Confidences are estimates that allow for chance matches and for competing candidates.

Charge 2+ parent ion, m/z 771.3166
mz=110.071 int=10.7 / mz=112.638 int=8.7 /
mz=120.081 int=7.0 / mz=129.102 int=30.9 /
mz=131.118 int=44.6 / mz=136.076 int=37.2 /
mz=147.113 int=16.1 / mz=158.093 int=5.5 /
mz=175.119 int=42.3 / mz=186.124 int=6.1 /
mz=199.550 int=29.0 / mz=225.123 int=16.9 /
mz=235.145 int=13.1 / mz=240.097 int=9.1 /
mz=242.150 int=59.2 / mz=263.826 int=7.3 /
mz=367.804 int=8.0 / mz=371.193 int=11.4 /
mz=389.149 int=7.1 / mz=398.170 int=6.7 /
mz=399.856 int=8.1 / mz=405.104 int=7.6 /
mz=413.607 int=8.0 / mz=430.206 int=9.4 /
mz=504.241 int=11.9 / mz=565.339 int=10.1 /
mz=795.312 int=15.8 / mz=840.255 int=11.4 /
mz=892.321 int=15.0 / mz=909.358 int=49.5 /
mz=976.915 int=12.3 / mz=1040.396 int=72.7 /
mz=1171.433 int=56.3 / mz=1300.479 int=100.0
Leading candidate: LQEMMNC(cam)MAEER
Conf.: high
Calculated mass: 1540.6142 Da
Intensity explained: 61%
Bonds covered: 7 of 11
Observed mass: 1540.619 Da
Order not fixed by the main ion series: L1-Q2, C7-M8, A9-E11
Matched peaks:
158.093: y1-NH3+
175.119: y1+
225.123: b2-NH3+
242.150: b2+
371.193: b3+
389.149: internal QEM
504.241: y4+
795.312: y6+
892.321: y7-NH3+
909.358: y7+
1040.396: y8+
1171.433: y9+
1300.479: y10+

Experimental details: The sample was prepared from Schistosoma mansoni. Sample details: material: esophageal fragment; time: adult, 45 days after mouse infection. The peptides come from proteins digested with trypsin.